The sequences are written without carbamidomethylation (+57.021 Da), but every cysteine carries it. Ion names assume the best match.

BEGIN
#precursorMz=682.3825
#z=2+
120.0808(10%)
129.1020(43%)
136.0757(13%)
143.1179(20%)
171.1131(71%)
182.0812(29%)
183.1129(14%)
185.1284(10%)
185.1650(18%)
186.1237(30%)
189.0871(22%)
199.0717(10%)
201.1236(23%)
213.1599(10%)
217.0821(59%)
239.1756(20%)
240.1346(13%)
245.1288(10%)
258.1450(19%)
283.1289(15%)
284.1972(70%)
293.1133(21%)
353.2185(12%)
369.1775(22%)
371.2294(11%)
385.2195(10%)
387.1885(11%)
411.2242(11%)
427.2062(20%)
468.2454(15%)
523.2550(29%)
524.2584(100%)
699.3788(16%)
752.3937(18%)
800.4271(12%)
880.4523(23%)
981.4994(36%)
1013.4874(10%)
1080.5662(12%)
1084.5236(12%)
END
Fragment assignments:
m/z 182.0812: y1
m/z 283.1289: y2
m/z 411.2242: y3
m/z 468.2454: y4
m/z 752.3937: y8
m/z 880.4523: y10
m/z 981.4994: y11
m/z 1080.5662: y12
m/z 171.1131: b2
m/z 284.1972: b3
m/z 143.1179: a2
m/z 240.1346: int VTG-H2O
m/z 258.1450: int VTG
m/z 371.2294: int IVTG
m/z 136.0757: imm Y
ID: VAIVTGAGGGLGKTY
Est. probability: 0.99
Mods: none | Chemical formula: C61H102N16O19 | Monoisotopic mass: 1362.7507 Da | From protein: SCP2 domain-containing protein (dhs-28, Q21481) | Position in protein: 9-23 | Taxon: Caenorhabditis elegans | Residues the ladder does not order: V1-A2, G6-A7, G8-L11

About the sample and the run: Material from Caenorhabditis elegans was analysed. Conditions of this sample: strain: syp-4::ha(ie29); gfp::cosa-1(meIs8); genotype: HA-tagged SYP-4, GFP-tagged COSA-1; material: meiotic nuclei from germline; time: young adult (48 hours after L1); medium: peptone-enriched nematode growth medium with E. coli OP50; treatment: bait: anti-HA antibody (SYP-4::HA); extract: anti-HA immunoprecipitation, in-gel digestion. The protein sample was treated with chymotrypsin for digestion.